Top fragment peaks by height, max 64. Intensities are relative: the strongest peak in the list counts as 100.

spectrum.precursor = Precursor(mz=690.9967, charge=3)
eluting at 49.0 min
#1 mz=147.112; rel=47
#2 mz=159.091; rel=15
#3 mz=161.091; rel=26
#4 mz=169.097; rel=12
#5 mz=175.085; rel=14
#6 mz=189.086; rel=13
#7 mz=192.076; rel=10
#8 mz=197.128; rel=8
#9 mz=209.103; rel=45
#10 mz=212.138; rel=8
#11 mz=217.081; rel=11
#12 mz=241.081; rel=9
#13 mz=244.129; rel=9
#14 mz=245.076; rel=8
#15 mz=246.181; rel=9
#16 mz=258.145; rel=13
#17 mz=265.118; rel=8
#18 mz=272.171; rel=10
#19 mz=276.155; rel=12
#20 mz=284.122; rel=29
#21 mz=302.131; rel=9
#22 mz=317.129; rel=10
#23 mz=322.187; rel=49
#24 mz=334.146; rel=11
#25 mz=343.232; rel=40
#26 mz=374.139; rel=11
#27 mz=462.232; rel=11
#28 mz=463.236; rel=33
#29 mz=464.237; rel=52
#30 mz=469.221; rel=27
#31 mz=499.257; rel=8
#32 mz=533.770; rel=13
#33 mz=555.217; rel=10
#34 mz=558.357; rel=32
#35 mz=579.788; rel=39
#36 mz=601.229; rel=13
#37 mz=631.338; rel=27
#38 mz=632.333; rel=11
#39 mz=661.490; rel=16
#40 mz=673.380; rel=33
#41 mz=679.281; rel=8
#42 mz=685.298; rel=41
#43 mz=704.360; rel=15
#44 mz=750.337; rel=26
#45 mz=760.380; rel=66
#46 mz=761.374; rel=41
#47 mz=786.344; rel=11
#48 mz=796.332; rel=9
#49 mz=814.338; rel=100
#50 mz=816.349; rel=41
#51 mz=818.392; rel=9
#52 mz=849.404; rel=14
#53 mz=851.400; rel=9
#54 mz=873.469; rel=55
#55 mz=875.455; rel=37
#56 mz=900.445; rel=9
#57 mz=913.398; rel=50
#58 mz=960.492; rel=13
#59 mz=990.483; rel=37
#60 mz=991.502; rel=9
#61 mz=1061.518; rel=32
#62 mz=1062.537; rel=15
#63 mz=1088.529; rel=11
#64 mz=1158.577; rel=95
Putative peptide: AHLM[Oxidation]SEEVPADW[Oxidation]DSKPVK [highly likely, 90%]
Modified residues: oxidation on M4 and oxidation on W12; Molecular formula: C90H139N23O31S; Monoisotopic mass: 2069.9728 Da; Precursor error: -2.2 ppm; Bonds covered: 14 of 17; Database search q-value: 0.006; From protein: Protein disulfide-isomerase (MEDL_49254, A0A8S3TYR7); Species: Mytilus edulis
Interpreted peaks: b7 at 814.338, y10 at 1158.577, b8 at 913.398, b3 at 322.187, y1 at 147.112, b2 at 209.103, b6 at 685.298, y3 at 343.232, y10^2 at 579.788, y8 at 990.483, y7 at 875.455, y6 at 673.380, y5 at 558.357, y9 at 1061.518, internal PAD at 284.122, b4 at 469.221, b7-CH4SO at 750.337, imm W at 159.091, b8-CH4SO at 849.404, internal SE-CO at 189.086, internal PA at 169.097, a7 at 786.344, internal SE at 217.081, b6-H2O^2 at 334.146, y2 at 246.181, b7-H2O at 796.332, internal VP at 197.128

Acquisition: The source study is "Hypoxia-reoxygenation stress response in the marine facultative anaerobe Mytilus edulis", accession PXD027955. The sample comes from Mytilus edulis. The sample: material: digestive gland mitochondria; extract: phosphoprotein enrichment; treatment: normoxic control. Digestion enzyme: trypsin. Measured on Q Exactive.